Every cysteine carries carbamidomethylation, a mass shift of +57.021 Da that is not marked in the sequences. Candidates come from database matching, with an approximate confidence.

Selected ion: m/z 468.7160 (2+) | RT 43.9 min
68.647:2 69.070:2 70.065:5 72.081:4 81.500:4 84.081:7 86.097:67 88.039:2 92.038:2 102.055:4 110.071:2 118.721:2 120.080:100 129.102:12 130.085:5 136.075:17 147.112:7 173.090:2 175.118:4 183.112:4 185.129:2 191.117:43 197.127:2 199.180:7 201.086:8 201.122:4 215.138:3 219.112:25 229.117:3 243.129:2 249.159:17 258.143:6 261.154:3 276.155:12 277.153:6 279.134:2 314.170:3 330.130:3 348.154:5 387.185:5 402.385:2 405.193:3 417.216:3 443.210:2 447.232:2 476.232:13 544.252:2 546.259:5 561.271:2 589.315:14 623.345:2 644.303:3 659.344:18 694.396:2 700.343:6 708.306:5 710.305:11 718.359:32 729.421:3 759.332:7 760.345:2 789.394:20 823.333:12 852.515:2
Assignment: IDM[+15.9949]NWNK (prob. 99%)
Elemental formula: C40H61N11O13S; Calculated mass: 935.4171 Da; Cleavages seen: 6 of 6; Source protein: Sucrase-isomaltase, intestinal (Mgam, A0A571BF69)
Ions assigned: imm. K-NH3 at 84.08 | imm. L/I at 86.10 | imm. D at 88.04 | y1-H2O at 129.10 | y1-NH3 at 130.09 | y1 at 147.11 | a2 at 201.12 | b2 at 229.12 | y2 at 261.15 | a3 at 348.15 | y3 at 447.23 | y4-NH3 at 544.25 | y4 at 561.27 | y5 at 708.31 | y6-CH4SO at 759.33 | y6 at 823.33

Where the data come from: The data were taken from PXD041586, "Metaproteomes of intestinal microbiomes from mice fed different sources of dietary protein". Proteins were digested with trypsin. Instrument = Q Exactive HF; fragmentation = HCD.